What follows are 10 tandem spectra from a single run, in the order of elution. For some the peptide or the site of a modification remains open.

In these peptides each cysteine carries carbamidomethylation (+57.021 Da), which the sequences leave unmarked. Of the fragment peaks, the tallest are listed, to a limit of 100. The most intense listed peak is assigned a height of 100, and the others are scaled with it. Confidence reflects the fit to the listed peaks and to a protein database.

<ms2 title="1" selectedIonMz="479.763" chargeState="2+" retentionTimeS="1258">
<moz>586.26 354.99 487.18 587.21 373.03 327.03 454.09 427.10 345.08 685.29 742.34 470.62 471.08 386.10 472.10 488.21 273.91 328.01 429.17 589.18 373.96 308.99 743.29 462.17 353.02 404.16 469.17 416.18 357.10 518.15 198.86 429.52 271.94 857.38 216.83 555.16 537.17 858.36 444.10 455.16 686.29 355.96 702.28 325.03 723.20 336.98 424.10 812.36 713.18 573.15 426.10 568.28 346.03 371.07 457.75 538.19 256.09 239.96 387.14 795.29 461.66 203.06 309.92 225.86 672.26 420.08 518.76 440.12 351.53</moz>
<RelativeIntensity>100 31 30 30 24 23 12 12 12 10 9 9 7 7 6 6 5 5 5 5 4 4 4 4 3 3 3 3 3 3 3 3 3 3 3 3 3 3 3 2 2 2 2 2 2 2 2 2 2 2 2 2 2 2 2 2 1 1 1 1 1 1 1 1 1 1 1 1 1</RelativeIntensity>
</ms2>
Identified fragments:
- b2-H2O, 198.86
- y3-NH3, 271.94
- b3, 273.91
- a4, 345.08
- b4-H2O, 354.99
- b4, 373.03
- b4 M+1, 373.96
- y4, 386.10
- y4 M+1, 387.14
- y9++, 429.17
- a5, 444.10
- b5-H2O, 454.09
- y5-H2O, 469.17
- p-H2O++, 470.62
- b5, 472.10
- y5, 487.18
- y5 M+1, 488.21
- b6-H2O, 555.16
- y6, 586.26
- y6 M+1, 587.21
- y7, 685.29
- y7 M+1, 686.29
- b8-H2O, 723.20
- y8, 742.34
- y8 M+1, 743.29
- y9, 857.38
Candidates: {"TN(deam)GVVTPAAK": "confident, 98%"}
Residues the ladder does not order: P7-K10

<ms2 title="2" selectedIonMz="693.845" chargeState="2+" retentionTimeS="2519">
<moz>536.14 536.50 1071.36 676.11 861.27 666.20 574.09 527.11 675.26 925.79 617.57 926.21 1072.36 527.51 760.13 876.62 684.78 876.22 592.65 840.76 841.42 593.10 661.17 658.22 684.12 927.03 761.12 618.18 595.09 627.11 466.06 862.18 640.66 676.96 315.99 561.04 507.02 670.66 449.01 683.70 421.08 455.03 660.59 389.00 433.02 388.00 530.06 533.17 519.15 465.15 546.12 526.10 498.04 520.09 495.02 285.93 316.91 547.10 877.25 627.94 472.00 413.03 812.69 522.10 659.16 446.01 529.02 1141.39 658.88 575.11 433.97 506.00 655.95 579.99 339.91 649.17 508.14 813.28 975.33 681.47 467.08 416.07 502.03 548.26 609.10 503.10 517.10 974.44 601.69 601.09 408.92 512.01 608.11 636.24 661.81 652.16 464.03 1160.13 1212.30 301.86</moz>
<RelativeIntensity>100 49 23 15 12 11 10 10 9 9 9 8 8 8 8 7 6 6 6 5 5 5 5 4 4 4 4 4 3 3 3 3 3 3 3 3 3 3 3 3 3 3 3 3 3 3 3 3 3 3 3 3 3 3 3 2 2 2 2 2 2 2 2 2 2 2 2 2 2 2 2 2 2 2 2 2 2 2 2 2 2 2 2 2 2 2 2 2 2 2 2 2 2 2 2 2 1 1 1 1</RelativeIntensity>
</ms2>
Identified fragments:
- b3, 315.99
- y4, 388.00
- b4, 413.03
- a5, 498.04
- b5, 526.10
- y11-H2O++, 527.11
- y11++, 536.14
- y6, 574.09
- y6 M+1, 575.11
- b6, 627.11
- y8, 760.13
- y8 M+1, 761.12
- y9, 861.27
- y9 M+1, 862.18
- y11, 1071.36
- y11 M+1, 1072.36
- b12, 1141.39
Candidates: {"SDIPLTAN(deam)GEAAAR": "probable, 95%"}
Residues the ladder does not order: S1-I3, A7-N8, G9-E10, A13-R14

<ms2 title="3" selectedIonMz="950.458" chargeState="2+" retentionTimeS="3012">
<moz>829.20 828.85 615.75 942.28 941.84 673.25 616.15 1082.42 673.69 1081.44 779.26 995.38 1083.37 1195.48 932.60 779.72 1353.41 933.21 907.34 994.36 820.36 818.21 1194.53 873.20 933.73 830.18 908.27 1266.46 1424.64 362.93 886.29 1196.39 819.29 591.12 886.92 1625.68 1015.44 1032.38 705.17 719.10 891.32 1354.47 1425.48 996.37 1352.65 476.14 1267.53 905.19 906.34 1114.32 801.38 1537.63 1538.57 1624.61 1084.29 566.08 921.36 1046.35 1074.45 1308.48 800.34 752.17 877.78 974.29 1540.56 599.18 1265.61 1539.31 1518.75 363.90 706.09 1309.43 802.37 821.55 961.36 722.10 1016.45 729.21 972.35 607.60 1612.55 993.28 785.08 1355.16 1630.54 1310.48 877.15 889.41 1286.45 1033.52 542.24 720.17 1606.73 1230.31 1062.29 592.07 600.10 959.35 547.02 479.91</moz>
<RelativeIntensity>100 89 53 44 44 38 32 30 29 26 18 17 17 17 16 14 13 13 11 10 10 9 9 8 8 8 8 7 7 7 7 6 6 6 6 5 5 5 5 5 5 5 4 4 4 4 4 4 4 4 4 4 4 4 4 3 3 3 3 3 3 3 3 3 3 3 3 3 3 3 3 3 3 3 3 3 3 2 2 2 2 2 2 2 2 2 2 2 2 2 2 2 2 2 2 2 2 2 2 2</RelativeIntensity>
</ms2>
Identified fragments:
- b6-H2O, 616.15
- b7, 705.17
- b7 M+1, 706.09
- b8-H2O, 800.34
- b8-NH3, 801.38
- b8, 818.21
- b8 M+1, 819.29
- y7, 820.36
- y7 M+1, 821.55
- y8-H2O, 889.41
- y8, 907.34
- p-NH3++, 941.84
- b10-H2O, 974.29
- y9, 994.36
- y10, 1081.44
- y11, 1194.53
- y12, 1265.61
- b13, 1308.48
- b13 M+1, 1309.43
- y13, 1352.65
Candidates: {"FQEAASAISSSTQDLSTR selected as M+1": "confident, 98%"}
Residues the ladder does not order: F1-A5, T12-Q13, D14-R18

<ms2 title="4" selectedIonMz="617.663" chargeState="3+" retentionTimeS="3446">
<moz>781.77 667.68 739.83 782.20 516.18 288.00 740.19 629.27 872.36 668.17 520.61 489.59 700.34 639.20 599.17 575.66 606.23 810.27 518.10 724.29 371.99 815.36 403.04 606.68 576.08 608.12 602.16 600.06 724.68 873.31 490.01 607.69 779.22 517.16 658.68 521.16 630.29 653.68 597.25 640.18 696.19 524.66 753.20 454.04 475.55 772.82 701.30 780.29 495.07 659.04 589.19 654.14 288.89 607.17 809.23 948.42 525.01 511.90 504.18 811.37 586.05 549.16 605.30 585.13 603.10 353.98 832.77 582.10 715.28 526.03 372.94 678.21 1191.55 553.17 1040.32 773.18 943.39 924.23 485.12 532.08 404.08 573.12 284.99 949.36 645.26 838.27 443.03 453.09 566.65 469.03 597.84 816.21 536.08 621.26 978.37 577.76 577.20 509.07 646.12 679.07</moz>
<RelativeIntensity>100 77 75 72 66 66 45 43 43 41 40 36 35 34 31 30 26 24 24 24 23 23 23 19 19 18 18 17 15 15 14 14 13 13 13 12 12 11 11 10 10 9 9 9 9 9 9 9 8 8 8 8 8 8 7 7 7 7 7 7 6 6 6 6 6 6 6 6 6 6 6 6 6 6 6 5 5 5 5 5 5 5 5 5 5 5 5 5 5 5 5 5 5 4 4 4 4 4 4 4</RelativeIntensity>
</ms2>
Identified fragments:
- y2, 288.00
- b4, 371.99
- b4 M+1, 372.94
- y3, 403.04
- y3 M+1, 404.08
- b11++, 454.04
- b5, 469.03
- b12++, 489.59
- y4, 516.18
- y4 M+1, 517.16
- b13++, 518.10
- y10++, 520.61
- y11++, 549.16
- b14++, 575.66
- y12++, 577.76
- y13-H2O++, 597.25
- b15-H2O++, 602.16
- y13++, 606.23
- b7-H2O, 621.26
- y5, 629.27
- y5 M+1, 630.29
- b7, 639.20
- b7 M+1, 640.18
- b16-H2O++, 658.68
- b16++, 667.68
- b8-H2O, 678.21
- b8, 696.19
- y6, 700.34
- y6 M+1, 701.30
- b17++, 724.29
- y16++, 739.83
- b9, 753.20
- b18-H2O++, 772.82
- b18++, 781.77
- b10, 810.27
- b10 M+1, 811.37
- y7, 815.36
- y7 M+1, 816.21
- y18++, 832.77
- b19++, 838.27
- y8, 872.36
- y8 M+1, 873.31
- y9, 943.39
- b12, 978.37
Candidates: {"GKGEPGIGGGPAGDALIDIR selected as M+1": "probable, 95%"}
Residues the ladder does not order: G1-K2, G3-E4, G6-I7

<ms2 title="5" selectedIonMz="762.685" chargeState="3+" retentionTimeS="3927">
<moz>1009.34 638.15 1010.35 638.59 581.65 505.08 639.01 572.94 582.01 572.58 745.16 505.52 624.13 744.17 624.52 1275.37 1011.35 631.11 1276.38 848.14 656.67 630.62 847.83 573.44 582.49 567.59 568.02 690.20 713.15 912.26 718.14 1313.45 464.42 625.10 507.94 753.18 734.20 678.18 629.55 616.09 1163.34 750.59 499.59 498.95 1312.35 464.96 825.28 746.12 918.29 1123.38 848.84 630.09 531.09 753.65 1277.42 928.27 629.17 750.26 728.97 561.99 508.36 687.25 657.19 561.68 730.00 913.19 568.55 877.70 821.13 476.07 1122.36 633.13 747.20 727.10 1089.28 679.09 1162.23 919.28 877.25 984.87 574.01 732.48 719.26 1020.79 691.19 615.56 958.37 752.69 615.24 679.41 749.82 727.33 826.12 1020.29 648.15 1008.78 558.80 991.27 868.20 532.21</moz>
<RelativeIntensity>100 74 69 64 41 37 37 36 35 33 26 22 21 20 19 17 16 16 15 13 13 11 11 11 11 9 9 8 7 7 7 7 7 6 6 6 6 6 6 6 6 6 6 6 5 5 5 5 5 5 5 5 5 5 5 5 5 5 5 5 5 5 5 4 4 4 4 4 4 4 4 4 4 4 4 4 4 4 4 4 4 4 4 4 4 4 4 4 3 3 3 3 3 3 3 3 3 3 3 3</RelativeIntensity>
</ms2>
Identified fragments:
- y9++, 505.08
- b9-H2O++, 572.94
- b9++, 581.65
- b10++, 638.15
- b7, 928.27
- y9, 1009.34
- y9 M+1, 1010.35
- b10, 1275.37
- b10 M+1, 1276.38
Candidates: {"CYMHHQASFIPSFFPEGTK selected as M+2": "confident, 99%"}
Residues the ladder does not order: C1-A7, S8-F9, P11-K19

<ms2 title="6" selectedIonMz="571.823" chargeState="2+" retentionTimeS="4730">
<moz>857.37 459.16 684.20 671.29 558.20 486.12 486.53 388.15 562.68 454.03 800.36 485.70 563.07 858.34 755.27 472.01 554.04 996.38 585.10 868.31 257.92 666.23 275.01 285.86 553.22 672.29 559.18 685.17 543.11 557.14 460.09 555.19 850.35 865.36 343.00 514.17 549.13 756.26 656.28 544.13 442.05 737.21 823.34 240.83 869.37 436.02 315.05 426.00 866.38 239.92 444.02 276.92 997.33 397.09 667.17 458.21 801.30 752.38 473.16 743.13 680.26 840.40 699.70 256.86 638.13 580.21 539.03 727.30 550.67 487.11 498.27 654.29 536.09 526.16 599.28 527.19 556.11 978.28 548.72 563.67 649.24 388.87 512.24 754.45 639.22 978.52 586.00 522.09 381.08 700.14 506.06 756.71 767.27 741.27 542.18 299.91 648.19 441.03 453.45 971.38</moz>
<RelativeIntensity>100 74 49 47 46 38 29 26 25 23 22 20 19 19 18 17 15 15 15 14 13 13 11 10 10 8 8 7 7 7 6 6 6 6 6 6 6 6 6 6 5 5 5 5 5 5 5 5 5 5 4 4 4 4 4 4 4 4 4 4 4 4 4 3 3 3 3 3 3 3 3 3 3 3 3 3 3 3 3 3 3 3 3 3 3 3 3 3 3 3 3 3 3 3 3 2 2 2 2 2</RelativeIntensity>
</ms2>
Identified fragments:
- a3 or y2-NH3, 257.92
- y2, 275.01
- b3, 285.86
- a4, 315.05
- b4, 343.00
- y3, 388.15
- b5-H2O, 454.03
- y4, 459.16
- y4 M+1, 460.09
- b5, 472.01
- b5 M+1, 473.16
- y9++, 486.12
- y5, 558.20
- y5 M+1, 559.18
- p-H2O++, 562.68
- b6, 585.10
- b6 M+1, 586.00
- y6-NH3, 654.29
- b7-H2O, 666.23
- y6, 671.29
- y6 M+1, 672.29
- b7, 684.20
- b7 M+1, 685.17
- b8-H2O, 737.21
- b8, 755.27
- b8 M+1, 756.26
- y7, 800.36
- y7 M+1, 801.30
- b9-H2O, 850.35
- y8, 857.37
- y8 M+1, 858.34
- b9, 868.31
- b9 M+1, 869.37
- b10, 996.38
- b10 M+1, 997.33
Candidates: {"N(deam)GIGELVALQK": "confident, 99%"}
Residues the ladder does not order: N1-G2

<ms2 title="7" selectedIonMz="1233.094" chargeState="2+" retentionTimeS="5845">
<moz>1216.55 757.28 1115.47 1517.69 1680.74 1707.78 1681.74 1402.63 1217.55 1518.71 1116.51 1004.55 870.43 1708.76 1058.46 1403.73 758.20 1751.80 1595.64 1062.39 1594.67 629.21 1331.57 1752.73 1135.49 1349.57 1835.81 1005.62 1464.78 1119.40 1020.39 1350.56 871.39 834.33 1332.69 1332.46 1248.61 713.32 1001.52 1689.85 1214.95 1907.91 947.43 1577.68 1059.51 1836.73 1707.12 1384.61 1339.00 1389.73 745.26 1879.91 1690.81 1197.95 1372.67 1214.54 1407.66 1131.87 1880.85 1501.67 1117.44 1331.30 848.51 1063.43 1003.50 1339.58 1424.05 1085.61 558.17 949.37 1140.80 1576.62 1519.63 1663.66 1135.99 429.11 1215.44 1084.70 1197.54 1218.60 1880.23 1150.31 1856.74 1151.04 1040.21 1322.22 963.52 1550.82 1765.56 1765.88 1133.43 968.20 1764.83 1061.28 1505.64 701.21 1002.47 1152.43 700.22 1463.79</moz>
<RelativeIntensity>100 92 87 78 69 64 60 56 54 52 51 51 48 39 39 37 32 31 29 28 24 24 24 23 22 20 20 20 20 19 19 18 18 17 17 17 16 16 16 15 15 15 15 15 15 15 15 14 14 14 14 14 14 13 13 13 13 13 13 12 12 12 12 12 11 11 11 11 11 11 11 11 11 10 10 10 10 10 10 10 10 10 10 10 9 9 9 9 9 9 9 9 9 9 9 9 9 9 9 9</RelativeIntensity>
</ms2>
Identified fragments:
- y5, 429.11
- y6, 558.17
- y7, 629.21
- y8, 700.22
- b7, 713.32
- y9, 757.28
- y9 M+1, 758.20
- y10, 870.43
- y10 M+1, 871.39
- b9, 947.43
- y11, 1001.52
- y11 M+1, 1002.47
- y12, 1058.46
- y12 M+1, 1059.51
- b10, 1062.39
- b10 M+1, 1063.43
- y13, 1115.47
- y13 M+1, 1116.51
- y14, 1216.55
- y14 M+1, 1217.55
- b11, 1248.61
- b12-H2O, 1331.57
- b12-H2O M+1, 1332.46
- b12, 1349.57
- b12 M+1, 1350.56
- y15-H2O, 1384.61
- y15, 1402.63
- y15 M+1, 1403.73
- y16, 1517.69
- y16 M+1, 1518.71
- b15-H2O, 1576.62
- b15-NH3, 1577.68
- b15, 1594.67
- b15 M+1, 1595.64
- y17-NH3, 1663.66
- y17, 1680.74
- y17 M+1, 1681.74
- b16-H2O, 1689.85
- b16-H2O M+1, 1690.81
- b16, 1707.78
- b16 M+1, 1708.76
- y18, 1751.80
- y18 M+1, 1752.73
- b17, 1764.83
- b18, 1835.81
- b18 M+1, 1836.73
- y19, 1879.91
Candidates: {"IAISAEQAYDWTGGMIGAAEGAGPK selected as M+1": "confident, 99%"}
Residues the ladder does not order: I1-E6, G21-K25

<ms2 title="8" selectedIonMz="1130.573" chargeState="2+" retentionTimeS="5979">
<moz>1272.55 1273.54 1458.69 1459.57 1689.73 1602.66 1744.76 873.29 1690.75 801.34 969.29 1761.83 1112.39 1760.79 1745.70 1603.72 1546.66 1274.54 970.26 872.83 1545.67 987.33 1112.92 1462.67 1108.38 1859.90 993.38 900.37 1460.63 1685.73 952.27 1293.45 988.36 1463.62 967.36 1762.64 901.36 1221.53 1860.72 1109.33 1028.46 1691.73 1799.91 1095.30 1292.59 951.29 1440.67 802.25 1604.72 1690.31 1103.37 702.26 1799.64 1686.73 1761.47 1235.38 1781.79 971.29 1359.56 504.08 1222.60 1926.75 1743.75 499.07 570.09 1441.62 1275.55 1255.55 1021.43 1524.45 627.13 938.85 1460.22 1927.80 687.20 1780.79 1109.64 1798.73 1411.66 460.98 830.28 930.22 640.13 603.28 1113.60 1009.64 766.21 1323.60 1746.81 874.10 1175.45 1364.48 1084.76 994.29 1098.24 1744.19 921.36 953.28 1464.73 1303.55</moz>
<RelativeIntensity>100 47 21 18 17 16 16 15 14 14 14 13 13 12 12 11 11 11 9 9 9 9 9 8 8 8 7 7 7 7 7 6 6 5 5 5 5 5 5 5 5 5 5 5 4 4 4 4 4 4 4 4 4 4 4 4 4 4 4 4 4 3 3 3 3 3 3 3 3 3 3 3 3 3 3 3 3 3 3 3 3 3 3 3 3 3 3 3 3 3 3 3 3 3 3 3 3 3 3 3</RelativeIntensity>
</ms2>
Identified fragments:
- b5, 499.07
- b6, 570.09
- b7-NH3, 640.13
- y6, 687.20
- y7 or b9, 801.34
- y8, 900.37
- y8 M+1, 901.36
- b10-H2O, 969.29
- b10-H2O M+1, 970.26
- b10, 987.33
- b10 M+1, 988.36
- y9, 1028.46
- y10, 1175.45
- y11-NH3, 1255.55
- y11, 1272.55
- y11 M+1, 1273.54
- b13, 1359.56
- y12, 1458.69
- y12 M+1, 1459.57
- y13, 1545.67
- y14, 1602.66
- y14 M+1, 1603.72
- b16, 1685.73
- b16 M+1, 1686.73
- y15, 1689.73
- y16-NH3, 1743.75
- y16, 1760.79
- b17-H2O, 1780.79
- b17, 1798.73
- b17 M+1, 1799.64
- y17, 1859.90
- y17 M+1, 1860.72
Candidates: {"NEGVVASGSWPFQVNLLQADK selected as M+1": "probable, 95%"}
Residues the ladder does not order: N1-V4, V14-N15, Q18-K21

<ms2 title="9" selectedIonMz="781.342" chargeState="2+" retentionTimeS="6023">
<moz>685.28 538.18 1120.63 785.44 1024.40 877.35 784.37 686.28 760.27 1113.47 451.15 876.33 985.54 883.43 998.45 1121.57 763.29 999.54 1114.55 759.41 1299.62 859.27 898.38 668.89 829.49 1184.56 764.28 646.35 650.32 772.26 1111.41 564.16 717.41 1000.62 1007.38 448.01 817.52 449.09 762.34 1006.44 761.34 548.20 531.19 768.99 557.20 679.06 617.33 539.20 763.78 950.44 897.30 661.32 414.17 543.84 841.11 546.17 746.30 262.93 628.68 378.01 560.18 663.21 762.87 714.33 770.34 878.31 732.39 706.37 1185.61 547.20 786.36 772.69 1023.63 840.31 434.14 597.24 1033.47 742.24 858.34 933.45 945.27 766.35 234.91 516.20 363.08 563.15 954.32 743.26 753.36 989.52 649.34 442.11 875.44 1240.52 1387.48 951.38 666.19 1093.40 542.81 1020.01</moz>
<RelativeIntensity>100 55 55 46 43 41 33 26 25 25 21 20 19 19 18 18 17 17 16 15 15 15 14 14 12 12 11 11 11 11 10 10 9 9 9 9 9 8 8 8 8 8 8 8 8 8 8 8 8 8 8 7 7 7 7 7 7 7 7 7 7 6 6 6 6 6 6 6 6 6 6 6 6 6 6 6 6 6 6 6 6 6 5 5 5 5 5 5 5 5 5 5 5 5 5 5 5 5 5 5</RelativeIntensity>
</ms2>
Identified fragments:
- b2, 262.93
- b3, 378.01
- y3-NH3, 434.14
- b4, 449.09
- y3, 451.15
- y4, 538.18
- y4 M+1, 539.20
- b5-H2O, 546.17
- y9++, 557.20
- b5, 564.16
- y11++, 650.32
- b6, 679.06
- y5, 685.28
- y5 M+1, 686.28
- b7-H2O, 760.27
- b7-H2O M+1, 761.34
- y6-H2O, 766.35
- p-H2O++, 772.26
- y6, 784.37
- b8-H2O, 859.27
- b8, 877.35
- b8 M+1, 878.31
- y7, 883.43
- y8, 998.45
- b9-H2O, 1006.44
- b9-NH3, 1007.38
- b9, 1024.40
- b10-H2O, 1093.40
- b10, 1111.41
- y9, 1113.47
- y9 M+1, 1114.55
- y10, 1184.56
- y10 M+1, 1185.61
- b11-H2O, 1240.52
- y11, 1299.62
- b12, 1387.48
Candidates: {"DFN(deam)ADDVVFSFER": "confident, 98%"}
Residues the ladder does not order: D1-F2, F11-E12

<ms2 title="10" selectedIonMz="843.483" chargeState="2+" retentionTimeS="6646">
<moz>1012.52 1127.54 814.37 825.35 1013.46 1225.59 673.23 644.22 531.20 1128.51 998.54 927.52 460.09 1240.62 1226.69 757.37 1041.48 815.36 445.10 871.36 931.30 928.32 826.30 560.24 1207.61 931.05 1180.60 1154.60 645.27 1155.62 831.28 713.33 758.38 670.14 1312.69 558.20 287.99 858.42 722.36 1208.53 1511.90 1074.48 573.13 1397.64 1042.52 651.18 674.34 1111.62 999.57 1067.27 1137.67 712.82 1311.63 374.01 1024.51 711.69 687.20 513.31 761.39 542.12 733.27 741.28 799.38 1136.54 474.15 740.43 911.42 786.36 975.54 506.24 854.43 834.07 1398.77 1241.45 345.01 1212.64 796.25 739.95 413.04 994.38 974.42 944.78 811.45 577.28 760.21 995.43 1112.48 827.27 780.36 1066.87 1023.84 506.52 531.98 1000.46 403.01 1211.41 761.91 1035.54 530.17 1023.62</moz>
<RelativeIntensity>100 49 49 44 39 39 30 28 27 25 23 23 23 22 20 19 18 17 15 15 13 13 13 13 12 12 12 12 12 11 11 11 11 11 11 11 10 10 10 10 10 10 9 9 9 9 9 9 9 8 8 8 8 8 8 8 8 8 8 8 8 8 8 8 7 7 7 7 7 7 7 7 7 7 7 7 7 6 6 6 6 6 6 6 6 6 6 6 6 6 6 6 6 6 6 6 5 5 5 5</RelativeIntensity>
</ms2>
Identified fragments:
- y2, 287.99
- b3, 374.01
- y3, 403.01
- b4, 445.10
- y4, 474.15
- a5, 530.17
- b5, 558.20
- y5, 573.13
- y6, 644.22
- b6, 673.23
- b6 M+1, 674.34
- y14++, 712.82
- y7, 757.37
- y7 M+1, 758.38
- a8, 799.38
- p-H2O++, 834.07
- y8, 858.42
- b9-NH3, 911.42
- y10-H2O, 994.38
- y10, 1012.52
- y10 M+1, 1013.46
- b10-H2O, 1023.62
- b10, 1041.48
- b10 M+1, 1042.52
- b11, 1112.48
- y11, 1127.54
- y11 M+1, 1128.51
- y12, 1240.62
- y12 M+1, 1241.45
- y13, 1311.63
- b14, 1397.64
- b14 M+1, 1398.77
Candidates: {"FLIALDPGTLAVADLR selected as M+1": "unlikely, 30%", "FLLALDPGTLAVADLR selected as M+1": "unlikely, 30%", "FLIALDPGTLAVADIR selected as M+1": "unlikely, 30%"}
Mass alone cannot separate the I and L versions.

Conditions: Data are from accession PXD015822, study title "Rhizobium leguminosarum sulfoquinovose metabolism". Sample: Rhizobium cf. leguminosarum. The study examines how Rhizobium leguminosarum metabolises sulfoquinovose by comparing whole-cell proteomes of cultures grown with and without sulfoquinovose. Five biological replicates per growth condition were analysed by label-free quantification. Conditions of this sample: material: whole cell lysate; treatment: sulfoquinovose. Digestion was done with trypsin. Instrument: LTQ Orbitrap Elite, CID. Low-resolution MS/MS; allow 0.5 m/z on fragment masses.